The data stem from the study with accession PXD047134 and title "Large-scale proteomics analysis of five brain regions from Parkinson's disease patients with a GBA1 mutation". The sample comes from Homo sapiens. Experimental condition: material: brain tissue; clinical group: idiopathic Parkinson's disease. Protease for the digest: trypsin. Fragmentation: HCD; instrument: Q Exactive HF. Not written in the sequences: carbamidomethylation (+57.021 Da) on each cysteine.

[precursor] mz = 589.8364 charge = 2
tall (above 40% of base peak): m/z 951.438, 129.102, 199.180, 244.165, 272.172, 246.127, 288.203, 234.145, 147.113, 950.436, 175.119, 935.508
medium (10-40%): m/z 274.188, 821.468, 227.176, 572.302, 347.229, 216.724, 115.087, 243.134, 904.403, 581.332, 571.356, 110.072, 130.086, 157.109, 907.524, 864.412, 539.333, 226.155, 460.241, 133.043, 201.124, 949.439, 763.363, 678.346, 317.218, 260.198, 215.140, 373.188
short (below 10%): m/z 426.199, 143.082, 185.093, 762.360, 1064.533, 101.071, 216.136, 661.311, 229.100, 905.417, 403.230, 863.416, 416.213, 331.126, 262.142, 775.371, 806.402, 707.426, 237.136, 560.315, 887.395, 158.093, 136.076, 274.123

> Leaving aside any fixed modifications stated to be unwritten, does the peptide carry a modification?
No reportable modification.

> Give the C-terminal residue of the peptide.
The residue is lysine (K).

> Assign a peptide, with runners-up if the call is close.
RPAITPANNPK
Match probability: 99%

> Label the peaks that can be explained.
147.113	y1
244.165	y2
539.333	b5
707.426	b7
821.468	b8
935.508	b9
129.102	y1-H2O
130.086	y1-NH3
226.155	y2-H2O
237.136	b2-NH3
581.332	precursor-NH3^2

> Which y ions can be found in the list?
y1 and y2.

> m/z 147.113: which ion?
m/z 147.113 represents y1, namely the last residue (K), charge 1+.

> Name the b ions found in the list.
b5, b7, b8 and b9.